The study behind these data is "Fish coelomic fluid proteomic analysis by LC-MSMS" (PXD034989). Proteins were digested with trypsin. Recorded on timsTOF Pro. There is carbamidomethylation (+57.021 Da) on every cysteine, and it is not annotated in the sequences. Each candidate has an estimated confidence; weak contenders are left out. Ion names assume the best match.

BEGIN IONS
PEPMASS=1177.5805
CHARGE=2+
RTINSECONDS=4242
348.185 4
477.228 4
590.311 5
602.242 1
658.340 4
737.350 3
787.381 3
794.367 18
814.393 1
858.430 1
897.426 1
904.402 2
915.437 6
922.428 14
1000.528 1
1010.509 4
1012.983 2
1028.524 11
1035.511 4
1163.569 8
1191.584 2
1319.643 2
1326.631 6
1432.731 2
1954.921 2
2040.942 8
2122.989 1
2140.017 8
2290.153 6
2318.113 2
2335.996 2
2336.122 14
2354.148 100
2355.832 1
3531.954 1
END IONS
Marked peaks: 348.19 -> y3, 477.23 -> y4, 590.31 -> y5, 737.35 -> y6, 794.37 -> y7, 922.43 -> y8, 1035.51 -> y9, 1163.57 -> y10, 1326.63 -> y11, 2040.94 -> y17, 2140.02 -> y18, 658.34 -> b6, 787.38 -> b7, 915.44 -> b8, 1028.52 -> b9, 1191.58 -> b10, 1319.64 -> b11, 1432.73 -> b12, 858.43 -> y8-CH4SO, 2122.99 -> y18-NH3, 897.43 -> b8-H2O, 1010.51 -> b9-H2O, 1000.53 -> a9, 2354.15 -> p
Likeliest peptide: TIVSQEEQIYQLQGM(ox)LESNK
Estimated probability: 0.99
Mods: oxidation on M15
Molecular formula: C100H164N26O37S
Calculated mass: 2353.1471 Da
Matched intensity: 87%
Bonds covered: 14 of 19
Protein: Fibrinogen gamma chain (LOC110534419, A0A060XUK2)
Observed mass: 2353.146 Da